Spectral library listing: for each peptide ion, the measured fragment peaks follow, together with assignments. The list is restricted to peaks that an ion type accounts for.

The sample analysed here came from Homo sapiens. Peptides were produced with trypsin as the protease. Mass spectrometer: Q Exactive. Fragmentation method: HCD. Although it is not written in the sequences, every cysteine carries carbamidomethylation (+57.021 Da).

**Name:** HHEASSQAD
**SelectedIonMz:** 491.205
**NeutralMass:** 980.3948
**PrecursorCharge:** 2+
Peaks
101.071; 5233 (immonium Q)
102.055; 986 (immonium E)
110.071; 8534 (immonium H)
116.035; 881 (y(1)-H2O)
134.045; 10000 (y(1))
147.077; 526 (SS-CO internal)
157.061; 967 (SS-H2O internal)
159.077; 570 (AS internal)
175.072; 634 (SS internal)
187.071; 739 (y(2)-H2O)
198.088; 1372 (SQ-H2O internal)
200.104; 543 (QA internal)
205.082; 8804 (y(2))
216.098; 2255 (SQ internal)
238.107; 1407 (b(4)^2)
247.131; 620 (a(2))
267.109; 1288 (HE internal)
272.617; 946 (b(5)-H2O^2)
275.125; 7381 (b(2))
281.622; 2302 (b(5)^2)
287.137; 604 (SQA internal)
315.130; 858 (y(3)-H2O)
316.136; 2036 (b(6)-H2O^2)
320.138; 622 (HEA-H2O internal)
325.142; 1111 (b(6)^2)
338.147; 762 (HEA internal)
380.162; 3290 (b(7)-H2O^2)
386.158; 2461 (b(3)-H2O)
389.167; 2706 (b(7)^2)
404.167; 1924 (b(3))
424.687; 854 (b(8)^2)
475.205; 3450 (b(4))
544.227; 2386 (b(5)-H2O)
562.237; 2976 (b(5))
621.276; 450 (a(6))
631.260; 3458 (b(6)-H2O)
649.272; 2154 (b(6))
749.328; 720 (a(7))
759.317; 2315 (b(7)-H2O)
777.328; 3460 (b(7))
$$$$
Estimated probability: 99%